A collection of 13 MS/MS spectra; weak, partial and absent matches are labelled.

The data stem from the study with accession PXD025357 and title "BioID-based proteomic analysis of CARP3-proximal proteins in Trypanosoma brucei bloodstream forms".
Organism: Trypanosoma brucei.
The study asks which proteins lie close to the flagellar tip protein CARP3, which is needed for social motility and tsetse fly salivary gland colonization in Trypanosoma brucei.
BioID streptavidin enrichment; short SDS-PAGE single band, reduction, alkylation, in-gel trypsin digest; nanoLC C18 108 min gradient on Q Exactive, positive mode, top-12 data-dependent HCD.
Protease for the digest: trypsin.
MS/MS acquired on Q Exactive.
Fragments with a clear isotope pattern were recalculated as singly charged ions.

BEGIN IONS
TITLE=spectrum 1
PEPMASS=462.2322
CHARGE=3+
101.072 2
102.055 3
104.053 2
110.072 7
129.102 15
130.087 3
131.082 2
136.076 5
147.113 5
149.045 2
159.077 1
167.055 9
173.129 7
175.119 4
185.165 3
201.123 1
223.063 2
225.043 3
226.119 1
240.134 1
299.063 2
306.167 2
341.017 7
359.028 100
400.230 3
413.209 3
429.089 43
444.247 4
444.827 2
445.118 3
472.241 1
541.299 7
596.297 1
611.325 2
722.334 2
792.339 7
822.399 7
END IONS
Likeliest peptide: no confident match

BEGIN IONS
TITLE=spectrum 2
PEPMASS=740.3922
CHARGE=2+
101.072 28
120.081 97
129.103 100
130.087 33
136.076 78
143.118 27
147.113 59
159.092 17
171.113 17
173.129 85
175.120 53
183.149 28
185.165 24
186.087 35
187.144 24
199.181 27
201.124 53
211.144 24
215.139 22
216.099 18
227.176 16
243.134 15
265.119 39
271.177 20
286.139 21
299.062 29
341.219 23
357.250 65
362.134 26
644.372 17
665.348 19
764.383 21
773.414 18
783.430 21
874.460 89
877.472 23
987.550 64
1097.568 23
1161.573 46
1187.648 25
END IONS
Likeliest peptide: EYSLLTEINELR
Confidence in the match: fairly high, 90%
Mods: none
Molecular formula: C65H106N16O23
Intensity explained: 29%
Order not fixed by the main ion series: E1-Y2, S3-L4, I8-L11
Interpreted peaks: 874.460 is y7, 136.076 is imm. Y, 987.550 is y8, 175.120 is y1, 265.119 is a2, 362.134 is b3-H2O, 1187.648 is y10, 271.177 is y2-NH3, 773.414 is y6, 644.372 is y5

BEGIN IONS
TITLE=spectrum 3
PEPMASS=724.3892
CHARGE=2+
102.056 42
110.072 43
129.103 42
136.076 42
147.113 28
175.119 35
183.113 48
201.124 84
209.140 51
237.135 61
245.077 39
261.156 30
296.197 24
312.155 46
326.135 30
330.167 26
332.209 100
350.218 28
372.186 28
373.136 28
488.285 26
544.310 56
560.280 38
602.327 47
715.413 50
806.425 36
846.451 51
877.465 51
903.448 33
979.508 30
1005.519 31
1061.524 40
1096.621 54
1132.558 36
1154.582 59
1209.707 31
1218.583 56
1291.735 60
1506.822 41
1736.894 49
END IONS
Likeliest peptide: LSEIQASETQLTK
Confidence in the match: fairly high, 90%
Mods: none
Molecular formula: C61H106N16O24
Intensity explained: 25%
Order not fixed by the main ion series: L1-S2, S7-T12
Interpreted peaks: 201.124 is b2, 877.465 is y8, 183.113 is b2-H2O, 312.155 is b3-H2O, 129.103 is y1-H2O, 102.056 is imm. E, 806.425 is y7, 1005.519 is y9, 147.113 is y1, 330.167 is b3

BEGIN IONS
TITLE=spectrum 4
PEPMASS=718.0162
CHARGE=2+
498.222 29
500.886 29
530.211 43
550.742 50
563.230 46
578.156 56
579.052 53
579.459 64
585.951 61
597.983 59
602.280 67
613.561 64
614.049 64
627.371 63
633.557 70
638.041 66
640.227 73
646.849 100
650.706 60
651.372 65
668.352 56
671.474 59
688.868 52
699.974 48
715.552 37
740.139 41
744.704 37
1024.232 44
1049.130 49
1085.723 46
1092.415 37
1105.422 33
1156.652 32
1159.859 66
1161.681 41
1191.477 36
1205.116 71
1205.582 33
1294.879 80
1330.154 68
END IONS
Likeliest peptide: unidentified

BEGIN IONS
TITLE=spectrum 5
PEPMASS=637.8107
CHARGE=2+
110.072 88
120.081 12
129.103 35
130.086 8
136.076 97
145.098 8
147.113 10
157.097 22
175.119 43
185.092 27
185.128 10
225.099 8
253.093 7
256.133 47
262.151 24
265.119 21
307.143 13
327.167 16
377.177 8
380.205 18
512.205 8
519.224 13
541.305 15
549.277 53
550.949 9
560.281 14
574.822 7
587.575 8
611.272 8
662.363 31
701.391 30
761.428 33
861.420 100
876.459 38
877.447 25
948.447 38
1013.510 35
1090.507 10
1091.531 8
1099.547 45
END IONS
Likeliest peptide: SPAASPGSTTGWR
Confidence in the match: medium, 75%
Interpreted peaks: 861.420 is y8, 256.133 is b3, 175.119 is y1, 948.447 is y9, 185.092 is b2, 157.097 is a2, 327.167 is b4, 1090.507 is y11

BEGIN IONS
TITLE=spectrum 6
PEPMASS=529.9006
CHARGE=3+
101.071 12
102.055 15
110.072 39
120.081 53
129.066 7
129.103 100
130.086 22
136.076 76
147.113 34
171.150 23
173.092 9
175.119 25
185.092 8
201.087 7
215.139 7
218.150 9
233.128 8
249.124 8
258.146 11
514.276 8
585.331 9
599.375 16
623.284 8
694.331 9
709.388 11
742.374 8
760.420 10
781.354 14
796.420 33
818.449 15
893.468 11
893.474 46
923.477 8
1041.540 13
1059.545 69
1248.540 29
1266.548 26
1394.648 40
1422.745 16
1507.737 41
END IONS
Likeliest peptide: no reliable match

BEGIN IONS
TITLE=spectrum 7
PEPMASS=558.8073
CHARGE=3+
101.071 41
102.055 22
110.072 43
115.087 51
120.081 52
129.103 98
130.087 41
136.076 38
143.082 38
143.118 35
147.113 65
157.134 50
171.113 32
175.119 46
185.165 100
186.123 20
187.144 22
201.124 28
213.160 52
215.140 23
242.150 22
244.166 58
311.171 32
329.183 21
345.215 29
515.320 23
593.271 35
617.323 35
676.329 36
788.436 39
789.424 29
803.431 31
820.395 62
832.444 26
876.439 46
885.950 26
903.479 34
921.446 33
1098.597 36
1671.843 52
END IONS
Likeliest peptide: no reliable match

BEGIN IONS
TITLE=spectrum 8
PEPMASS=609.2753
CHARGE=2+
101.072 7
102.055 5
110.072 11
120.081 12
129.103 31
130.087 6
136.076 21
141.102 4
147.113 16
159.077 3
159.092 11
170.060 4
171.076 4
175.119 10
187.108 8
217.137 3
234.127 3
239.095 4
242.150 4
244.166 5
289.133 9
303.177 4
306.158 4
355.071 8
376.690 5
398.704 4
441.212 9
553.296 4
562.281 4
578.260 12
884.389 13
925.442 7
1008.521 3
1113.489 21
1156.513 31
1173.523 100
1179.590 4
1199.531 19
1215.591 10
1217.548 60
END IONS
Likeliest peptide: WFTGC(cam)AGYQK
Confidence in the match: low, 60%
Interpreted peaks: 1217.548 is parent, 129.103 is y1-H2O, 136.076 is imm. Y, 147.113 is y1, 884.389 is y8, 120.081 is imm. F, 159.092 is imm. W, 101.072 is imm. Q, 130.087 is y1-NH3, 306.158 is a2

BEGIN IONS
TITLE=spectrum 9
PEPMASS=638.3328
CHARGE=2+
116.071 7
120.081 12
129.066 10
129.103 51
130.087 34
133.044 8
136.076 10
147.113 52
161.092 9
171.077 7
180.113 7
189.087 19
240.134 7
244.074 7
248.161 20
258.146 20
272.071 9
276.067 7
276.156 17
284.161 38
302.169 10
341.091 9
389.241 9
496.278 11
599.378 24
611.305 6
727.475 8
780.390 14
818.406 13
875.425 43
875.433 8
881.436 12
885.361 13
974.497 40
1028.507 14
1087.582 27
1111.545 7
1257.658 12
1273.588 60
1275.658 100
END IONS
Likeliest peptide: none found

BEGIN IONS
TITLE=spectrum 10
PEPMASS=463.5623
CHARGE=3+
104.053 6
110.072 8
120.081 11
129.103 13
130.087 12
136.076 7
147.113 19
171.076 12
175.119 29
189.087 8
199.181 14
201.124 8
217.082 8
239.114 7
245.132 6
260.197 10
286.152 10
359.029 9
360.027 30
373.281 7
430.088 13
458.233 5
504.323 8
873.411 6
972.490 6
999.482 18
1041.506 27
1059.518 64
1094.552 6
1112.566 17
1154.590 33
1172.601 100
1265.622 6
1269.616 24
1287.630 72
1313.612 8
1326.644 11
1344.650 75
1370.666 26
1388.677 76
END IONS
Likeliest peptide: no reliable match

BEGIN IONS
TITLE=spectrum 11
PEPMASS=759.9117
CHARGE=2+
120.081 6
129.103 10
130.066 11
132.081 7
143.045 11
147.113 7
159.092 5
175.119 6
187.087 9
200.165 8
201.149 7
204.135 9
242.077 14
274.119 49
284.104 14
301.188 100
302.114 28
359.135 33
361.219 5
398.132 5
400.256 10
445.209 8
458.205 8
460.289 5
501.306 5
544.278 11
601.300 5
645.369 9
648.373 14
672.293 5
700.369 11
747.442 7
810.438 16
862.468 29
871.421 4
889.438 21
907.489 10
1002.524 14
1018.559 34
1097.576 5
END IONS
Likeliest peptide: no confident match

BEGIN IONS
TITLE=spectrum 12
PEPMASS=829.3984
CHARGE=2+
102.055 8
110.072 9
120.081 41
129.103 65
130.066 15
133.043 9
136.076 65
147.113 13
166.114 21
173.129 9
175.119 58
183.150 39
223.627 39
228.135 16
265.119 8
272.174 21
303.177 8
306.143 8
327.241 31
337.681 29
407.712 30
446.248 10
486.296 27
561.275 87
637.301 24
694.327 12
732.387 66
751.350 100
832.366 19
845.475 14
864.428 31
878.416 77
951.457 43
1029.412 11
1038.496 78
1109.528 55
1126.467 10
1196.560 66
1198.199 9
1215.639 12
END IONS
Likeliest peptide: not identified

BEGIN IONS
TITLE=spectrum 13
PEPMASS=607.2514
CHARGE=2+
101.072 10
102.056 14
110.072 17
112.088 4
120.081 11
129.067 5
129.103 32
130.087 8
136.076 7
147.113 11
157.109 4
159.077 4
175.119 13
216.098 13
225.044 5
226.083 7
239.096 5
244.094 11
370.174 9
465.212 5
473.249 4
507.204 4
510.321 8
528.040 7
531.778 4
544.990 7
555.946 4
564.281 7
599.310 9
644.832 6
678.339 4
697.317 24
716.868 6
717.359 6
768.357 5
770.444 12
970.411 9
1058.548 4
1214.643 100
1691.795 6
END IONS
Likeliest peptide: no confident match